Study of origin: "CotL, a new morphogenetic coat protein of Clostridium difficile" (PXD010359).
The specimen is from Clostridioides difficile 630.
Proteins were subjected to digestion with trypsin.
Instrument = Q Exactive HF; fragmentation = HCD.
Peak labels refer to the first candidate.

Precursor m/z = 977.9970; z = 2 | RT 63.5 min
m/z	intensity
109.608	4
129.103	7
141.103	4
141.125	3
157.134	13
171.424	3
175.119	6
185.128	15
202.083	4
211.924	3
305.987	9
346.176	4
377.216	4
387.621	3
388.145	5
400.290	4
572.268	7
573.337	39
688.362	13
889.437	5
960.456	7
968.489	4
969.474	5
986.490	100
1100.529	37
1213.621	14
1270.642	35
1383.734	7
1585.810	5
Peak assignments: 175.119 = y1 +R, 573.337 = y5, 688.362 = y6 +D, 889.437 = y8 +SN, 986.490 = y9 +P, 1100.529 = y10 +N, 1213.621 = y11 +L, 1270.642 = y12 +G, 1383.734 = y13 +L, 185.128 = b2 +AI, 572.268 = b6, 968.489 = y9-H2O, 157.134 = a2, 969.474 = p-NH3^2, 202.083 = int(NS), 388.145 = int(ANSD)
Sequence: AIANSDLGLNPSNDGEVIR
Confidence: very strong
Could also be: none found
Formula: C81H135N25O31
Monoisotopic mass: 1953.9756 Da
Precursor error: +2.0 ppm
Share of listed intensity explained: 83%
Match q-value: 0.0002
Species: Clostridioides difficile
Order not shown by the fragments: A1-I2, A3-D6, S12-N13, G15-I18